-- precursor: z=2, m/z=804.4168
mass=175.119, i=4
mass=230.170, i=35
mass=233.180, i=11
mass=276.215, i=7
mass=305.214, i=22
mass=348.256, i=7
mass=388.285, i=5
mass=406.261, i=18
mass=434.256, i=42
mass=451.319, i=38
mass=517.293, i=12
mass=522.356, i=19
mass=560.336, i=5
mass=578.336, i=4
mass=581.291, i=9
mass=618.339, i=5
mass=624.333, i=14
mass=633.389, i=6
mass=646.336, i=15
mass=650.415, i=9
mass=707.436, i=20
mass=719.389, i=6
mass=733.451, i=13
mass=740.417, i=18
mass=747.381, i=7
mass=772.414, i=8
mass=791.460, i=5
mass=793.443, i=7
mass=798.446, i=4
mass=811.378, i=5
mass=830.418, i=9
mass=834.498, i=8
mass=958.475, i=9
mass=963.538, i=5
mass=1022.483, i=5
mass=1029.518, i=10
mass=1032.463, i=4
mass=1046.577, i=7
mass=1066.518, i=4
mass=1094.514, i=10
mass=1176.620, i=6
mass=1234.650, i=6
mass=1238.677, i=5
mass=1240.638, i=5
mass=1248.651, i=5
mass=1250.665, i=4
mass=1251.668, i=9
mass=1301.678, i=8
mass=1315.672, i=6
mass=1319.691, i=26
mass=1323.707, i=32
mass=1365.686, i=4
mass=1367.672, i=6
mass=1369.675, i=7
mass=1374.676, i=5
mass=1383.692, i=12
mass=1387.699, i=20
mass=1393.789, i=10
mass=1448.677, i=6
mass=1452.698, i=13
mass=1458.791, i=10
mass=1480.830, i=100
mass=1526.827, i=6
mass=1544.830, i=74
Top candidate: (tmtpro)-EM(ox)ETM(ox)QAK(tmtpro)
Estimated confidence: secure
Modifications: a TMTpro tag on the N-terminus, oxidation on M2, oxidation on M5 and a TMTpro tag on K8; Calculated mass: 1606.8192 Da; Precursor mass error: -0.1 ppm; Intensity explained: 29%; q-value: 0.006; From protein: CAP-Gly domain-containing linker protein 1 (Clip1, Q922J3); Position in protein: 644-651; Order taken from the database: E3-T4
Labelled peaks: 451.319 y1, 522.356 y2, 650.415 y3, 434.256 b1, 581.291 b2, 811.378 b4, 633.389 y3-17, 733.451 y4-64, 834.498 y5-64, 963.538 y6-64, 517.293 b2-64, 646.336 b3-64, 747.381 b4-64, 1022.483 b6-64, 406.261 a1, 772.414 precursor-64^2+, 305.214 tag ion

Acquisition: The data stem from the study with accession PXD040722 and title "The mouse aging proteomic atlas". The sample was sourced from Mus musculus. Recorded for this sample: strain: C57BL/6J; genotype: wild type; mixed in run: ages 6, 15, 24 and 30 months. Digest: trypsin. Recorded on Orbitrap Fusion Lumos.